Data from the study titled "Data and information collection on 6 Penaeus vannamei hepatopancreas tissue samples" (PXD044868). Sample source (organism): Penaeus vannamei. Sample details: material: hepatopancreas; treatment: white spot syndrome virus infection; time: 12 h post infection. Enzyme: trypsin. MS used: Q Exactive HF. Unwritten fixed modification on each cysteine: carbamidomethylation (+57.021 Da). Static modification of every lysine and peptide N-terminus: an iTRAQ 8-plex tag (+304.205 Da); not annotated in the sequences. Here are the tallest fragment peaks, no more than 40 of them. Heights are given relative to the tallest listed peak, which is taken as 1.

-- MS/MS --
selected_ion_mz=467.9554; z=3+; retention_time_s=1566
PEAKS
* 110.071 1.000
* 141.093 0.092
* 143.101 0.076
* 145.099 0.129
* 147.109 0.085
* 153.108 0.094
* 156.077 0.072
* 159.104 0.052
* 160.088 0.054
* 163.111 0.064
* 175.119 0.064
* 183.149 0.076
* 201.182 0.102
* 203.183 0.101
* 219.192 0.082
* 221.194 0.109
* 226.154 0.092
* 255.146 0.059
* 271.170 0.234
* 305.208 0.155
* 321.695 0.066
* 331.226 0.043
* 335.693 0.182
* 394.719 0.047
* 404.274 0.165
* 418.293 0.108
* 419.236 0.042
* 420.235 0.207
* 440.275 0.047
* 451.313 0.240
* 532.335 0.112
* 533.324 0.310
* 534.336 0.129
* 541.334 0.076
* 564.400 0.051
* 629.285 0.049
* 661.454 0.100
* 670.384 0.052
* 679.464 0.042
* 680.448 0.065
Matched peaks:
110.071 Imm-H
331.226 y3²⁺
335.693 b3²⁺
419.236 internal LHAP
420.235 b1
451.313 y1
533.324 b2
564.400 y2
661.454 y3
670.384 b3
Putative peptide: DLHAPIK
Confidence: strong
Alternatives: none found
PTMs: only the fixed ones; Chemical formula: C50[13C]14H108N16[15N]2O16; Theoretical neutral mass: 1400.8601 Da; Error: -11.2 ppm; Precursor neutral mass: 1400.844 Da; Specificity: one end was not made by the enzyme; Residues whose order the peaks leave open: none